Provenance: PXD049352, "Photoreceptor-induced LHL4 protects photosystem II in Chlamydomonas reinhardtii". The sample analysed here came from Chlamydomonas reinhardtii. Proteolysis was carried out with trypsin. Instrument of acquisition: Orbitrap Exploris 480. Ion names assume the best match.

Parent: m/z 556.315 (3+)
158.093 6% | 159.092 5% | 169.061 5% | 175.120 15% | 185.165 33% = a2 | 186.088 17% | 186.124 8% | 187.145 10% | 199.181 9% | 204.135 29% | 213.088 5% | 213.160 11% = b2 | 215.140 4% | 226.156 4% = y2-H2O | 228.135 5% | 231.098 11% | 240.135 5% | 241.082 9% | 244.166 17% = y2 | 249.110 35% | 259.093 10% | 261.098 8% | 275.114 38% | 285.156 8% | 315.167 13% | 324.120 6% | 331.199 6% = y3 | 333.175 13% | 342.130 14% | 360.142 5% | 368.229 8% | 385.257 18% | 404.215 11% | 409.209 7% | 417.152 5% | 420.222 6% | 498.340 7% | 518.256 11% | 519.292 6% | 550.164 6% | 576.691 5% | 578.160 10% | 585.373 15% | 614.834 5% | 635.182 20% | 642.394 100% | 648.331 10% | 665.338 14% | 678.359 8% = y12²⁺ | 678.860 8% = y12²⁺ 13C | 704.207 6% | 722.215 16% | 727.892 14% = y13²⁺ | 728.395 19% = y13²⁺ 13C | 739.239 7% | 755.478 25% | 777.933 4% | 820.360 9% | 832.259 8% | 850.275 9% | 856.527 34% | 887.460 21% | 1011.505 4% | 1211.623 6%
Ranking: {"LVVQDRPMNIGLSPK": "90%"}
Mods: none | Cleavages seen: 4 of 14 | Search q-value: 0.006 | Protein match: Uncharacterized protein (CHLRE_11g467400v5, A0A2K3D818) | Position in protein: 187-201 | Precursor neutral mass: 1665.923 Da | Order not shown by the fragments: L1-V2, Q4-L12, P14-K15